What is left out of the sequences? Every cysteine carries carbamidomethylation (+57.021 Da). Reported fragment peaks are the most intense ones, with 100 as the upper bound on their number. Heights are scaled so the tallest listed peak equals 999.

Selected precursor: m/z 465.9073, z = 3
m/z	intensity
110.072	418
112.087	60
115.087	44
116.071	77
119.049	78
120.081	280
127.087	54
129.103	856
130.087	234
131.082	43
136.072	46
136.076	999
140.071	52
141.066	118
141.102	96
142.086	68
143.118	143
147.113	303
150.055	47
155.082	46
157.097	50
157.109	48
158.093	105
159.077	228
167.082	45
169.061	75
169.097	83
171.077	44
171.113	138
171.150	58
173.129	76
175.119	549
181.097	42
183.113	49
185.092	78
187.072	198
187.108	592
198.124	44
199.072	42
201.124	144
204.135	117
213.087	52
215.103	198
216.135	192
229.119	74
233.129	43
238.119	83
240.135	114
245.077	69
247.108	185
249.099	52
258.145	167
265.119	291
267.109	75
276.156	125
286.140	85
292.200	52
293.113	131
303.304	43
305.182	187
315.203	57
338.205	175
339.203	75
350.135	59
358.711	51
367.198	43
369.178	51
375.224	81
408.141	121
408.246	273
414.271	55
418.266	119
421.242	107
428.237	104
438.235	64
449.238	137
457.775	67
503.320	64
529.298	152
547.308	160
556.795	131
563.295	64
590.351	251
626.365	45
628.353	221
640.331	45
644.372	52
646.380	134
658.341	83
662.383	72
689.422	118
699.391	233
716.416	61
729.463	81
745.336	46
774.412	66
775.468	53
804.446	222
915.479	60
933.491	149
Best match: LGEYEDVSKVEK
Match probability: 0.99
Competing matches: none close
Modified residues: none; Calculated mass: 1394.6929 Da; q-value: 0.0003; From protein: Tubulin-folding cofactor B (Tbcb, Q9D1E6); Protein positions: 95-106; Measured neutral mass: 1394.700 Da; Residues whose order the peaks leave open: L1-G2, E3-Y4
Annotation: 136.076 = Imm-Y, 129.103 = y1-H2O, 147.113 = y1, 590.351 = y5, 130.087 = y1-NH3, 804.446 = y7, 258.145 = y2-H2O, 933.491 = y8, 143.118 = a2, 171.113 = b2, 276.156 = y2, 408.141 = internal-YED, 689.422 = y6, 375.224 = y3, 503.320 = y4, 915.479 = y8-H2O, 350.135 = internal-GEY, 315.203 = internal-VSK, 414.271 = internal-VSKV

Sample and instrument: The sample was sourced from Mus musculus. Proteolytic enzyme: trypsin. Mass spectrometer Q Exactive HF, fragmentation HCD.